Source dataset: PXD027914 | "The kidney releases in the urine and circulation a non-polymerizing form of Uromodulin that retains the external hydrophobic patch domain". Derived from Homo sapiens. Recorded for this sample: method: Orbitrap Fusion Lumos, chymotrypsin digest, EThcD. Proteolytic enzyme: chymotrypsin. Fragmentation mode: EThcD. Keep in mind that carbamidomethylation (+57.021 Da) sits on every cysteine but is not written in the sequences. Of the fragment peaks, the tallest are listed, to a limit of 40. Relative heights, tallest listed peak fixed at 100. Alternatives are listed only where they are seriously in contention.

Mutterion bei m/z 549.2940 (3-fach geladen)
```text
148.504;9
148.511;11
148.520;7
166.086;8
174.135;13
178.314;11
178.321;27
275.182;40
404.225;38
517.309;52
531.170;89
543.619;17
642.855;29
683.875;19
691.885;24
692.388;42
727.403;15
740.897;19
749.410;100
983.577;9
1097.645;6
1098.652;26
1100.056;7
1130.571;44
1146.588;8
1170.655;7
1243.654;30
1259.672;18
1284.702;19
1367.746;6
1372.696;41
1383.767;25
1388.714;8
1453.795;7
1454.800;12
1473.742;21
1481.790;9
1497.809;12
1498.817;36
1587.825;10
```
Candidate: RTELRPGETLNVNF
Chance of being right: 0.99
Mods: none
Molecular formula: C71H116N22O23
Error: +1.1 ppm
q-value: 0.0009
Species: Homo sapiens
Fragment annotation: c13^2+ = 749.410, c4 = 517.309, z10 = 1130.571, c12^2+ = 692.388, z12 = 1372.696, c2 = 275.182, c3 = 404.225, z11 = 1243.654, c11^2+ = 642.855, c12 = 1383.767, z13 = 1473.742, b12^2+ = 683.875, b13^2+ = 740.897, c11 = 1284.702, y11 = 1259.672, prec-17^3+ = 543.619, c1 = 174.135, c13 = 1497.809, y12 = 1388.714, y10 = 1146.588, y1 = 166.086, c10 = 1170.655